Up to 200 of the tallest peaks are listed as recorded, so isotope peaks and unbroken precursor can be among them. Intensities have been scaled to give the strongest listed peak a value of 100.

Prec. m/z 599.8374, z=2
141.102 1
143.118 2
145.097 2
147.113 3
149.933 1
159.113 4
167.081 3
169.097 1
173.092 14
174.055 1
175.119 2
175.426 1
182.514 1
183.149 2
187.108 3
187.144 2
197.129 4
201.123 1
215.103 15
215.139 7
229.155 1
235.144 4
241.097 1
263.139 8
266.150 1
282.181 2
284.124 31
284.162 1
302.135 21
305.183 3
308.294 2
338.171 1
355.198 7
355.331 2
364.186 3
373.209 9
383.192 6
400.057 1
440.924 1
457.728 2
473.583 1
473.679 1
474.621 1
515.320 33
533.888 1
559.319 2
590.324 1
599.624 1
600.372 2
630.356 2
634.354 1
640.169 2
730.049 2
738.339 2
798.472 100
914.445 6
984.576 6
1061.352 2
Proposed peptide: VDSVPSVPLASK - confident
Precursor mass error: -0.2 ppm
Explained intensity: 66%
Backbone bonds with an ion: 6 of 11
Order not shown by the fragments: V1-D2, P5-V7, P8-L9, A10-S11
Fragment matches: 147.113 -> y1; 305.183 -> y3; 515.320 -> y5; 798.472 -> y8; 984.576 -> y10; 215.103 -> b2; 302.135 -> b3; 284.124 -> b3-H2O; 383.192 -> b4-H2O; 187.108 -> a2; 197.129 -> internal VP; 266.150 -> internal SVP-H2O; 282.181 -> internal PLA; 284.162 -> internal SVP

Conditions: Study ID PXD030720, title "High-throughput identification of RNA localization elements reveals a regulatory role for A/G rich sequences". The sample was prepared from Mus musculus. Conditions of this sample: material: RNA pull-down eluate from differentiated neuronal cell lysate; extract: desthiobiotinylated RNA affinity purification. The proteins underwent trypsin digestion. Mass spectrometer used: Q Exactive HF. Charge deconvolution was applied to those fragments whose charge was readable.